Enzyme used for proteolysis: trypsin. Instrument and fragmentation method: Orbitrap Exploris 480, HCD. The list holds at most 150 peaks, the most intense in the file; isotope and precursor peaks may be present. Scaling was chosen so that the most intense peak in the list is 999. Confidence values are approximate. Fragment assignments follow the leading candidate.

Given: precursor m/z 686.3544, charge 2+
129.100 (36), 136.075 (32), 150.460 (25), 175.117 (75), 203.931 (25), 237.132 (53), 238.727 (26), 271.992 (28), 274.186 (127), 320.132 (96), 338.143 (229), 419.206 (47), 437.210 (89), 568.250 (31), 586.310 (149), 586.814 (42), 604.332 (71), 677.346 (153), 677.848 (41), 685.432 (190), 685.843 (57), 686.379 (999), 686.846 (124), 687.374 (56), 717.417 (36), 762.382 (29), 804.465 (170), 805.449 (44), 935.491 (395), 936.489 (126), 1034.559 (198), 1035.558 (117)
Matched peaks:
| m/z | ion |
|---|---|
| 175.117 | y1 |
| 237.132 | internal HV |
| 320.132 | b3-H2O |
| 338.143 | b3 |
| 437.210 | b4 |
| 568.250 | b5 |
| 586.310 | y11(2+) |
| 586.814 | y11(2+) 13C |
| 604.332 | y6 |
| 677.346 | precursor-H2O(2+) |
| 677.848 | precursor-H2O(2+) 13C |
| 717.417 | y7 |
| 935.491 | y9 |
| 936.489 | y9 13C |
| 1034.559 | y10 |
| 1035.558 | y10 13C |
Putative IDs:
* EAHVMSLATSIGR | 99%
Mods: none | Molecular formula: C57H98N18O19S | Theoretical neutral mass: 1370.6976 Da | Precursor error: -2.5 ppm | Intensity explained: 49% | Bond coverage: 7 of 12 | Order not shown by the fragments: E1-A2, A8-G12